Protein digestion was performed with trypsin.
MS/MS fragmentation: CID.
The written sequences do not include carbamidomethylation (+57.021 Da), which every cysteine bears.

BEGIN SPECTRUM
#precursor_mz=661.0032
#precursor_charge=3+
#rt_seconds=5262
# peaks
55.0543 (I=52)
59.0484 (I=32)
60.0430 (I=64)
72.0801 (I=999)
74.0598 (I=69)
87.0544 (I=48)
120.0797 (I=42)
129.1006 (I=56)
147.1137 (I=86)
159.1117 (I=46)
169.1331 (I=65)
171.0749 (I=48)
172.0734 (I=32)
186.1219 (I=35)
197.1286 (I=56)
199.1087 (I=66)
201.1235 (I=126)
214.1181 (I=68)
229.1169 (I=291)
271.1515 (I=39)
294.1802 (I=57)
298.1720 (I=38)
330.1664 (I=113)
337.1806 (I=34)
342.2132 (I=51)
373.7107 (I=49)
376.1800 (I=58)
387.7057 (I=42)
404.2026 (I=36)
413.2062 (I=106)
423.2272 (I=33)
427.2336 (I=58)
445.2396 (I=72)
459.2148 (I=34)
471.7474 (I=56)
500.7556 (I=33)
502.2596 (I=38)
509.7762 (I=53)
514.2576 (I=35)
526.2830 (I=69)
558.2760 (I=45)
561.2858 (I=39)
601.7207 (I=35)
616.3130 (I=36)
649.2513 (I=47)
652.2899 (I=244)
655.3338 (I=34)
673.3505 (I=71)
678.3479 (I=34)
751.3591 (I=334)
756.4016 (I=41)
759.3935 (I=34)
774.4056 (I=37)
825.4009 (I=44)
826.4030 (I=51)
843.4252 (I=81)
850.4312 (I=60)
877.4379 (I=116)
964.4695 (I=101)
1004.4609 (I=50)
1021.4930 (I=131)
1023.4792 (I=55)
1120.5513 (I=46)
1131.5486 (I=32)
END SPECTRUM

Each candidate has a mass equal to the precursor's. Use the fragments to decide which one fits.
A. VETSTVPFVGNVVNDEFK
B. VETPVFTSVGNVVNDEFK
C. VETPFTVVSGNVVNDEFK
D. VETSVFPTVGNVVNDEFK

VETPVFTSVGNVVNDEFK, labeled B. Matched fragment ions of the b and y series: 14 for A, 17 for B, 14 for C and 14 for D.

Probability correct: 0.99
Fragment matches: {"y1": 147.1137, "y1^2+": 74.0598, "y2": 294.1802, "y3": 423.2272, "y5": 652.2899, "y6": 751.3591, "y6^2+": 376.1800, "y7": 850.4312, "y8": 964.4695, "y9": 1021.4930, "y10": 1120.5513, "b2": 229.1169, "b3": 330.1664, "b5": 526.2830, "b6": 673.3505, "b7": 774.4056, "b11": 1131.5486, "y1-H2O": 129.1006, "y9-NH3": 1004.4609, "b7-H2O": 756.4016, "b8-H2O": 843.4252, "a2": 201.1235, "precursor-NH3^3+": 655.3338, "int. PV-CO": 169.1331, "int. NV-CO": 186.1219, "int. PV": 197.1286, "int. TP": 199.1087, "int. NV": 214.1181, "int. TPVF": 445.2396, "immonium S": 60.0430, "immonium V": 72.0801, "immonium N": 87.0544, "immonium F": 120.0797}